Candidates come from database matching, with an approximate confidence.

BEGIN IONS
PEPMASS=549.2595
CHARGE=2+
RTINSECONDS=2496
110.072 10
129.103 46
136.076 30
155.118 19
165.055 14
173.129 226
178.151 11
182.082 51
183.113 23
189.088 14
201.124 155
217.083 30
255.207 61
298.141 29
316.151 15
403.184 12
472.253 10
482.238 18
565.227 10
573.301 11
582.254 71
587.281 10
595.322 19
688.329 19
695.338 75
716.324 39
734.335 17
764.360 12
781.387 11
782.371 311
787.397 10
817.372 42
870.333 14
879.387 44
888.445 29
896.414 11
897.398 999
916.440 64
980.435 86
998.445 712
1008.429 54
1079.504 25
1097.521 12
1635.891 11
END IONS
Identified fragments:
182.08 → y1 +Y
582.25 → y4 +RDE
695.34 → y5 +I
782.37 → y6 +S
897.40 → y7 +D
998.45 → y8 +T
201.12 → b2 +VT
316.15 → b3 +D
403.18 → b4 +S
787.40 → b7 +IRD
916.44 → b8 +E
565.23 → y4-NH3
764.36 → y6-H2O
879.39 → y7-H2O
980.44 → y8-H2O
183.11 → b2-H2O
298.14 → b3-H2O
173.13 → a2
888.45 → a8
1097.52 → precursor
189.09 → int(TD-CO)
217.08 → int(TD)
472.25 → int(DSIR)
136.08 → Y immonium
Candidate sequences:
1. VTDSIRDEY	99%
Modifications: none; Formula: C46H72N12O19; Theoretical neutral mass: 1096.5037 Da; Error: +0.7 ppm; Matched intensity: 87%; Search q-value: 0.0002; From protein: Dynamin-1-like protein (DNM1L, O00429)

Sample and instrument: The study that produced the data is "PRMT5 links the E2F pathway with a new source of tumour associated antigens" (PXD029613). Sample: Homo sapiens. The sample: strain: HCT116; material: colon cancer cells. A protease was not used on the sample before the peptides were measured. Mass spectrometer used: Orbitrap Fusion Lumos.